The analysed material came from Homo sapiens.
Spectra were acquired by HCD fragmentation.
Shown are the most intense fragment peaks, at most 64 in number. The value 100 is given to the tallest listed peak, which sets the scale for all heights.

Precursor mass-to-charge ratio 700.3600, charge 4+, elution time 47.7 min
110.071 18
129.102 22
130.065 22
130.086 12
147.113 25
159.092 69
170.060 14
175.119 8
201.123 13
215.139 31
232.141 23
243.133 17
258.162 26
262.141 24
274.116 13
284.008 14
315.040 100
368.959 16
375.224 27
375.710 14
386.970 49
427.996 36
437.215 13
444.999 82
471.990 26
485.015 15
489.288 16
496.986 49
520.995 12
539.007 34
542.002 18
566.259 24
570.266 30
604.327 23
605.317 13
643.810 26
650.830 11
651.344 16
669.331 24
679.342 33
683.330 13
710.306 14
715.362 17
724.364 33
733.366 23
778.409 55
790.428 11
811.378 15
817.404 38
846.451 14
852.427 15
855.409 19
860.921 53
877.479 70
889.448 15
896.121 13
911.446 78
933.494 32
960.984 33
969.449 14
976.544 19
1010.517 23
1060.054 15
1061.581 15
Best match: LEDAHLVVVTSWEEQKFVQHHIGP, good, 90%
Molecular formula: C128H192N34O37; Mass error: -2.8 ppm; Share of listed intensity explained: 22%; Bonds covered: 6 of 23; Order taken from the database: L1-E2, D3-H5, T10-P24
Peak labels:
m/z 243.133: b2
m/z 566.259: b5
m/z 679.342: b6
m/z 778.409: b7
m/z 877.479: b8
m/z 976.544: b9
m/z 651.344: y11-H2O^2
m/z 852.427: y14-H2O^2
m/z 215.139: a2
m/z 437.215: int(DAHL)
m/z 110.071: Imm-H
m/z 159.092: Imm-W